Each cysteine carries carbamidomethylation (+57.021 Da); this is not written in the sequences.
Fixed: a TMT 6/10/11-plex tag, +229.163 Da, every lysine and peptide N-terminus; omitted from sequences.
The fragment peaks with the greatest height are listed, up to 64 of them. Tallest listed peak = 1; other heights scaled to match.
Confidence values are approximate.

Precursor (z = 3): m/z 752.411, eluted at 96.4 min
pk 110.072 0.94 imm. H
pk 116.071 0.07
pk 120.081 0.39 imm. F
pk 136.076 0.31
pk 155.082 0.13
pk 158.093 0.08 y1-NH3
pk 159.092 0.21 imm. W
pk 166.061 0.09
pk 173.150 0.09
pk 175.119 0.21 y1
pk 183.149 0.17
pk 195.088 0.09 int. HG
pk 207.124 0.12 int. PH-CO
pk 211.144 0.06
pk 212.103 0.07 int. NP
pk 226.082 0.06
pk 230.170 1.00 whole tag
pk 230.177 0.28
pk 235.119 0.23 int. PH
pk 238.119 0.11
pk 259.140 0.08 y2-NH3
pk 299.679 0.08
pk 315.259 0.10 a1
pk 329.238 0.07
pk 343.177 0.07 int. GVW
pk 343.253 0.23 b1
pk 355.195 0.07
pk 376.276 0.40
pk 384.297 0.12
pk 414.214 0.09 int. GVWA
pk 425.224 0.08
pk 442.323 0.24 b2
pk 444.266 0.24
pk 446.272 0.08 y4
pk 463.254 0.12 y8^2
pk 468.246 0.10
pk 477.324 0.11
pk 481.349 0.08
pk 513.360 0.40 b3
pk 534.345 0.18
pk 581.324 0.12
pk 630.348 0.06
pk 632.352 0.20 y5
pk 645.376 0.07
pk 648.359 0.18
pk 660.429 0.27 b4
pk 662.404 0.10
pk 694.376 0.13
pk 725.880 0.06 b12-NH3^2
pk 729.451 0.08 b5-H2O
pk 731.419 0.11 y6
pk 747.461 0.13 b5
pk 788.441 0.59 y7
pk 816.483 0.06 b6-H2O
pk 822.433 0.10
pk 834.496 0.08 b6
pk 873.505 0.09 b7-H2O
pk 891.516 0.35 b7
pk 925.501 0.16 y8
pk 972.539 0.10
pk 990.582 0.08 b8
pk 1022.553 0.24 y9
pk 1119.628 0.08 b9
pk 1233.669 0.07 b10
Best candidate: LVAFSSGVENPHGVWAVTR [secure]
PTMs: only the fixed ones
Chemical formula: C100[13C]4H160N27[15N]O28
Calculated mass: 2254.2061 Da
Matched intensity: 66%
Backbone bonds with an ion: 16 of 18
Protein: Prolyl 3-hydroxylase 3 (P3H3, Q8IVL6)
Position in protein: 645-663
Protein's organism: Homo sapiens
Precursor neutral mass: 2254.211 Da
Order not fixed by the main ion series: A16-T18

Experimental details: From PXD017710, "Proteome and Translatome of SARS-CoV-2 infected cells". The origin of the sample is Homo sapiens. Methanol/chloroform precipitation, urea lysis, LysC/trypsin digestion, C18 SepPak desalting, TMT labelling, pooling, high-pH reversed-phase fractionation (8 fractions); Q Exactive HF. Sample details: run type: fraction series; material: cells; fraction: 7. The peptides result from digestion with trypsin. Measured on Q Exactive HF (HCD).